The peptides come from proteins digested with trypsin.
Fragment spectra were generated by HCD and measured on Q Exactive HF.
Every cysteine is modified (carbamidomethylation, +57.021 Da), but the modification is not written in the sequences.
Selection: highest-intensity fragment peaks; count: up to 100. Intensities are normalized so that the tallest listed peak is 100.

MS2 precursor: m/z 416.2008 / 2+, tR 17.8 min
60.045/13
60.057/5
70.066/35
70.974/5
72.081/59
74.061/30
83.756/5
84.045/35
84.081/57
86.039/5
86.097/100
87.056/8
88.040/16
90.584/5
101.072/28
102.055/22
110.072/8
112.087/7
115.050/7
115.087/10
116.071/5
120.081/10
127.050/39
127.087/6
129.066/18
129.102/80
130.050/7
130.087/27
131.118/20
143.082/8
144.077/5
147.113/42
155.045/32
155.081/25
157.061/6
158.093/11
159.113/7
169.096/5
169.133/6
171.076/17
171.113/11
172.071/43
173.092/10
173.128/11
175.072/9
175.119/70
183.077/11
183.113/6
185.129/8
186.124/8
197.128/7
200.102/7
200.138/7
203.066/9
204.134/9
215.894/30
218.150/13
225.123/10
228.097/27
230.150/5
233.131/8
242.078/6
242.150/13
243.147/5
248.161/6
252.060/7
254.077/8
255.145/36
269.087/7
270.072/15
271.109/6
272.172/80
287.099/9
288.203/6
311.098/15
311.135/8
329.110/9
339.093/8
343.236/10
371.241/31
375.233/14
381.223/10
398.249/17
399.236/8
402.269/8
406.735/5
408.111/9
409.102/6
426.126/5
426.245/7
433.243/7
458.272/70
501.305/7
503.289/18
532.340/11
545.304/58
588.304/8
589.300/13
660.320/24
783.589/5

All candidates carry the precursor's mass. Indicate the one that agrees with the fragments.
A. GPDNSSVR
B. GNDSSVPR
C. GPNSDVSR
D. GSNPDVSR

Answer: B
Match counts for b and y ions: 2 for A, 7 for B, 2 for C and 1 for D.

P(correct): 0.99
Identified fragments: 60.05: immonium S; 70.07: immonium P; 72.08: immonium V; 87.06: immonium N; 88.04: immonium D; 112.09: immonium R-NH3; 144.08: a2; 155.05: b2-NH3; 158.09: y1-NH3; 172.07: b2; 175.12: y1; 255.15: y2-NH3; 269.09: b3-H2O; 270.07: b3-NH3; 272.17: y2; 287.10: b3; 371.24: y3; 458.27: y4; 545.30: y5